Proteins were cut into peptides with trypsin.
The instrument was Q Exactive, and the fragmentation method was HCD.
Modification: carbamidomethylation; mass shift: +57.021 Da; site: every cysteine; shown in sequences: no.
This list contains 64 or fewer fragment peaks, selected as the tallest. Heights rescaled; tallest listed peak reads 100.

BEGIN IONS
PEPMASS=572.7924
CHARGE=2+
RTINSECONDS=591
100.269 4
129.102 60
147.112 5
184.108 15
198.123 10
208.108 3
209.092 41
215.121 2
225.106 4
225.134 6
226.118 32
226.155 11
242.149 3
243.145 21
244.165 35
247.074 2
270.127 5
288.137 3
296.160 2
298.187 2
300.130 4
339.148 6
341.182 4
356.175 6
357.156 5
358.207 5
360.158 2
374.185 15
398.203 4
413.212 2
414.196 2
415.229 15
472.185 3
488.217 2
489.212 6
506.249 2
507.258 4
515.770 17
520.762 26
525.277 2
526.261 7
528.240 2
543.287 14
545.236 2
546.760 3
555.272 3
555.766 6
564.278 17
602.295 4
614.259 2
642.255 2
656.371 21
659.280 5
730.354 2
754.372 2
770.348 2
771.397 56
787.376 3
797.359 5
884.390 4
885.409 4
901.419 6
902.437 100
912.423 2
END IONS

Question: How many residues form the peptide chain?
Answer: A total of 10 residues.

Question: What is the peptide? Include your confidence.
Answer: NKMDIQGNPK
Estimated confidence: firm, 99%
Runners-up: nothing close

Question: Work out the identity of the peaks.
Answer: y1-18 (129.102), y1 (147.112), b2-18 (225.134), b2-17 (226.118), y2-18 (226.155), internal IQ (242.149), b2 (243.145), y2 (244.165), internal MD (247.074), internal QGN (300.130), y3-17 (341.182), b3-18 (356.175), b3-17 (357.156), y3 (358.207), internal MDI (360.158), b3 (374.185), y4-17 (398.203), internal IQGN (413.212), internal DIQG (414.196), y4 (415.229), b4-17 (472.185), internal MDIQ (488.217), b4 (489.212), y9-17^2+ (507.258), y9^2+ (515.770), y5-17 (526.261), y5 (543.287), prec-17^2+ (564.278), b5 (602.295), y6 (656.371), b6 (730.354), y7-17 (754.372), b7-17 (770.348), y7 (771.397), b7 (787.376), b8-17 (884.390), y8-17 (885.409), b8 (901.419), y8 (902.437)

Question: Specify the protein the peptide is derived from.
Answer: Myosin-binding protein H-like (MYBPHL, A2RUH7), residues 297 to 306.

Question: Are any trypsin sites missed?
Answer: The sequence shows 1: after K2.